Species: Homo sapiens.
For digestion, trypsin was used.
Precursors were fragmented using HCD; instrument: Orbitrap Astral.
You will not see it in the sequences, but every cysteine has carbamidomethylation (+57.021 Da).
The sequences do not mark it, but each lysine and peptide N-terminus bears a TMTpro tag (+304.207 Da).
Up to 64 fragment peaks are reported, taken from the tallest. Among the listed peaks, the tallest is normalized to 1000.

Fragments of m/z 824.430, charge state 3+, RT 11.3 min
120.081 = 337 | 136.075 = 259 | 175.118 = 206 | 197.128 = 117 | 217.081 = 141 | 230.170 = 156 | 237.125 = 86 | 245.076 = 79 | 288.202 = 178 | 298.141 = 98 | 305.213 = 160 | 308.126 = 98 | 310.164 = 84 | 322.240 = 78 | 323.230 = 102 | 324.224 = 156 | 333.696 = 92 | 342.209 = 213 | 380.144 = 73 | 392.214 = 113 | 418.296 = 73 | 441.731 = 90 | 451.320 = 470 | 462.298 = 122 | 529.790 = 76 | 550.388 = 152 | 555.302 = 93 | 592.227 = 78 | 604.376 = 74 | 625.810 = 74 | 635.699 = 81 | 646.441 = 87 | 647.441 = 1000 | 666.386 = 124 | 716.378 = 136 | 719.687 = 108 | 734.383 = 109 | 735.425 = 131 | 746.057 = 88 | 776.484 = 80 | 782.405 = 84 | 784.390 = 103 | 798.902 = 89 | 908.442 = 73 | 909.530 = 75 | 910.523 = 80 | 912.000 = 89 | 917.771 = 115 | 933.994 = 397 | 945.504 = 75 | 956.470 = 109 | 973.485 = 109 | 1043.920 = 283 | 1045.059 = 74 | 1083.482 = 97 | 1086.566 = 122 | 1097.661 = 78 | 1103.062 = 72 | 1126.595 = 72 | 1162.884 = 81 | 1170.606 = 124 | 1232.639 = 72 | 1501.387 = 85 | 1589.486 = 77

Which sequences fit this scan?
R[+0.9840]GFCFITYTDEEPVK (probable, 90%)

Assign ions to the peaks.
451.320 [y1+ +K] | 550.388 [y2+ +V] | 647.441 [y3+ +P] | 324.224 [y3++] | 776.484 [y4+ +E] | 462.298 [b1+ +R[+0.9840]] | 666.386 [b3+ +GF] | 333.696 [b3++] | 973.485 [b5+ +CF] | 1086.566 [b6+ +I] | 956.470 [b5-NH3+] | 1170.606 [b7-NH3+] | 380.144 [internal YTD] | 120.081 [immonium F] | 136.075 [immonium Y] | 305.213 [tag ion]

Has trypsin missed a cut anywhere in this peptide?
None.

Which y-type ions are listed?
y1, y2, y3 and y4.

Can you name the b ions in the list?
b1, b3, b5 and b6.

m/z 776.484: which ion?
The signal at m/z 776.484 corresponds to y4+, namely the last 4 residues (EPVK), charge 1+.